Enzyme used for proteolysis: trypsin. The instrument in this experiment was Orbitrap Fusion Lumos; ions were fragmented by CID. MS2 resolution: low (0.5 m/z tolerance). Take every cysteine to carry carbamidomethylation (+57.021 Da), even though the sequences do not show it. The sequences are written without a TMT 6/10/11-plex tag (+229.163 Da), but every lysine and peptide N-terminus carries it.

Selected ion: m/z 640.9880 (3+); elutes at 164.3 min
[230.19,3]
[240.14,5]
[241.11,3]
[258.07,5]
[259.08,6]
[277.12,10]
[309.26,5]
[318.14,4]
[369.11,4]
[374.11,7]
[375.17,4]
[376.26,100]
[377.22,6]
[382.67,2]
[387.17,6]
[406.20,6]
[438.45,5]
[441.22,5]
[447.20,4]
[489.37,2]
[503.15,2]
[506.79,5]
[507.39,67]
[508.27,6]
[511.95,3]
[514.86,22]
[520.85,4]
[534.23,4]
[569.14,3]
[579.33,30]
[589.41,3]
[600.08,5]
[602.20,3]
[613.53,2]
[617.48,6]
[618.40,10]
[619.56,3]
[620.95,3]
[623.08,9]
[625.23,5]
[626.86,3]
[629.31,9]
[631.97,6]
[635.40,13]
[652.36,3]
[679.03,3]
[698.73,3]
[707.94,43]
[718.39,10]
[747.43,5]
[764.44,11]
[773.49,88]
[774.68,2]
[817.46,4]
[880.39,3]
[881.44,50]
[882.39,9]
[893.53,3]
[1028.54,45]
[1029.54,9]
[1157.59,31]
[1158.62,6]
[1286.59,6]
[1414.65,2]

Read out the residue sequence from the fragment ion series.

From precursor m/z 640.9880 and charge 3+, the neutral mass comes to 1919.942 Da.

The y series is read from the C-terminus and starts from water plus a proton (19.018):
y1 376.26: +357.24 = K(+229.16)
y2 507.39: +131.13 = M
y3 635.40: +128.01 = Q
y4 764.44: +129.04 = E
y5 893.53: +129.09 = E
From: last y ion; to: whole peptide (MH+); difference: 1027.42 = an unassigned stretch

The b-ion series, read from the N-terminus, with a start of 1.007 (one proton):
b? 589.41: +588.40 = an unassigned stretch
b? 718.39: +128.98 = E
b? 881.44: +163.05 = Y
b? 1028.54: +147.10 = F
b? 1157.59: +129.05 = E
b? 1286.59: +129.00 = E
b? 1414.65: +128.06 = Q
Gap between the last b ion and the whole peptide (MH+, less water): 488.29 = a gap that could be K(+229.16) + M

Sequence with mass gaps: [gap 588.40]EYFEEQMK.

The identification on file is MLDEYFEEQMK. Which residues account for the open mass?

- [TMT6plex]-MLD: calculated 588.314, observed 588.40
The whole peptide comes to 1919.941 Da, against 1919.942 measured.

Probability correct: 0.99
What each peak is:
376.26,y1
377.22,y1 13C
441.22,b5²⁺
447.20,y5²⁺
489.37,y2-H2O
507.39,y2
508.27,y2 13C
514.86,b6²⁺
520.85,y6²⁺
579.33,b7²⁺
589.41,b3
617.48,y3-H2O
618.40,y3-NH3
619.56,y3-NH3 13C
635.40,y3
707.94,b9²⁺
718.39,b4
747.43,y4-NH3
764.44,y4
773.49,b10²⁺
881.44,b5
882.39,b5 13C
893.53,y5
1028.54,b6
1029.54,b6 13C
1157.59,b7
1158.62,b7 13C
1286.59,b8
1414.65,b9